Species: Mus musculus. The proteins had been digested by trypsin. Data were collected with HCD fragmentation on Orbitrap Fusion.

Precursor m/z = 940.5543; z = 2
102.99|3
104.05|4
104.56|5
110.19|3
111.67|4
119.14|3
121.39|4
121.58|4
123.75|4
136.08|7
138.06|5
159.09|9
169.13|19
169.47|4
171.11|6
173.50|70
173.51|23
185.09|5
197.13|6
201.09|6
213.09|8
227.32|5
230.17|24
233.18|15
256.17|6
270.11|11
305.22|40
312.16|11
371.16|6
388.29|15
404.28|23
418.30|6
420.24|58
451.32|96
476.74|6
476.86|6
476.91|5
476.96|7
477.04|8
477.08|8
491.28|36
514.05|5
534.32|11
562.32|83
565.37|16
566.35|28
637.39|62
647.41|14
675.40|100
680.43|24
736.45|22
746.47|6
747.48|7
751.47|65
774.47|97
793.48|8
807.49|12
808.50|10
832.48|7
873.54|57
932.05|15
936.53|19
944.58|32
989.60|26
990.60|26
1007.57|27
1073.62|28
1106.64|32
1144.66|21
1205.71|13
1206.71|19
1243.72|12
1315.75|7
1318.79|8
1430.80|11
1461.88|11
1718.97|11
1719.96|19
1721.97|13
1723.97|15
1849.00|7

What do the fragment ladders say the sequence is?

The precursor at m/z 940.5543, charge 2+, has a neutral mass of 1879.094 Da.

From a start of water plus a proton (19.018), the y ions read from the C-terminal end:
y1 451.32: +432.30 = K(+304.21)
y2 566.35: +115.03 = D
y3 637.39: +71.04 = A
y4 736.45: +99.06 = V
y5 807.49: +71.04 = A
y6 936.53: +129.04 = E
y7 1007.57: +71.04 = A
y8 1106.64: +99.07 = V
y9 1205.71: +99.07 = V
y10 1318.79: +113.08 = L/I
Going from the last y ion to the whole peptide (MH+): 561.31 = a gap that may be A + W, or E + Q, after taking off the terminal +304.21 (this step gives no order)

From the N-terminus, the b series, with one proton (1.007) as its origin:
b1 420.24: +419.23 = D with the terminal +304.21
b2 491.28: +71.04 = A
b3 562.32: +71.04 = A
b4 675.40: +113.08 = L/I
b5 774.47: +99.07 = V
b6 873.54: +99.07 = V
b7 944.58: +71.04 = A
b8 1073.62: +129.04 = E
b9 1144.66: +71.04 = A
b10 1243.72: +99.06 = V
Last b -> MH+ - H2O (whole peptide): 618.37 = a gap that may be K(+304.21) + W (this step gives no order)

The sequence assigned to this spectrum is (tmtpro)-DAALVVAEAVADK(tmtpro), and its computed mass is 1879.091 Da. The masses do not tell L from I, so that choice is not read from the ladders.

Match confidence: 99%
Marked peaks: 675.40 [b4] | 774.47 [b5] | 451.32 [y1] | 562.32 [b3] | 637.39 [y3] | 420.24 [b1] | 873.54 [b6] | 305.22 [tag ion] | 491.28 [b2] | 1106.64 [y8] | 944.58 [b7] | 1073.62 [b8] | 566.35 [y2] | 1007.57 [y7] | 736.45 [y4] | 1144.66 [b9] | 936.53 [y6] | 1206.71 [y9 isotope] | 932.05 [parent-NH3(2+)] | 647.41 [a4] | 1205.71 [y9] | 807.49 [y5] | 1243.72 [b10] | 534.32 [a3] | 1318.79 [y10] | 746.47 [a5] | 256.17 [int AAL] | 171.11 [int VA] | 201.09 [int AE]
Further peaks fit a co-eluting peptide: (tmtpro)-VYLAPDGTSAEYGSIPVDINK(tmtpro), 3+, precursor 939.85. Ions: 565.37 [y2] | 680.43 [b3] | 751.47 [b4] | 793.48 [y4] | 989.60 [y6]